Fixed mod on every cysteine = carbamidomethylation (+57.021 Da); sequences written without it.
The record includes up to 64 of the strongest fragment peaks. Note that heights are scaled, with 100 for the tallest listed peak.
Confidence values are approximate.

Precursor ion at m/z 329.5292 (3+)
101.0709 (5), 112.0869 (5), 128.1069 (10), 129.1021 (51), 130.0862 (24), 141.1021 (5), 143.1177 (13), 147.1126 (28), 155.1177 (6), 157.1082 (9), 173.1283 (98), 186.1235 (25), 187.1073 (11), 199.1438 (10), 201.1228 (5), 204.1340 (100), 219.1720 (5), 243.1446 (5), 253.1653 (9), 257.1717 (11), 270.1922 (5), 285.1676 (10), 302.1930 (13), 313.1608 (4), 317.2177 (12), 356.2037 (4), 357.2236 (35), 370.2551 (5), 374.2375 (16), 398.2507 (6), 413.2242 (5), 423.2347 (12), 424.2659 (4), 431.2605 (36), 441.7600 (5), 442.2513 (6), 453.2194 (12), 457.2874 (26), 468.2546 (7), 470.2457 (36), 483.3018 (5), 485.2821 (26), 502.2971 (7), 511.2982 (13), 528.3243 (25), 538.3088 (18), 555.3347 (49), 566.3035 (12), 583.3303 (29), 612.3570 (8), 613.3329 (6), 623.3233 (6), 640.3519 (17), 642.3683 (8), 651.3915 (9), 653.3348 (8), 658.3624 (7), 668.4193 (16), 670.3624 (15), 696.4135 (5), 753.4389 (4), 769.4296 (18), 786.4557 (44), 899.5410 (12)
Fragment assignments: Q immonium 101.0709 | R-NH3 immonium 112.0869 | y1-H2O 129.1021 | y1-NH3 130.0862 | y1 147.1126 | a2 173.1283 | y2-H2O 186.1235 | y2-NH3 187.1073 | b2 201.1228 | y2 204.1340 | b4++ 243.1446 | int. RQ-CO 257.1717 | int. IR 270.1922 | int. RQ 285.1676 | y3 317.2177 | int. RQA 356.2037 | b3 357.2236 | y4 374.2375 | int. IRQ 398.2507 | int. RQAG 413.2242 | y5 431.2605 | y9-NH3++ 441.7600 | a4 457.2874 | b4-NH3 468.2546 | b4 485.2821 | y6 502.2971 | b5-H2O 538.3088 | a7 642.3683 | b7-NH3 653.3348 | b7 670.3624 | y8-NH3 769.4296 | y8 786.4557 | y9 899.5410
Top candidate: SIRQAGGIGK
How sure: 99%
Modified residues: none
Elemental formula: C41H75N15O13
Mass error: -1.1 ppm
Bond coverage: 9 of 9
Precursor neutral mass: 985.566 Da

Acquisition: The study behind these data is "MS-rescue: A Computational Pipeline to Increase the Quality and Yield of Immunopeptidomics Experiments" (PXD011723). The biological source of the sample is Homo sapiens. Data were acquired on peptides that had not been treated with a protease. MS instrument: Orbitrap Fusion Lumos.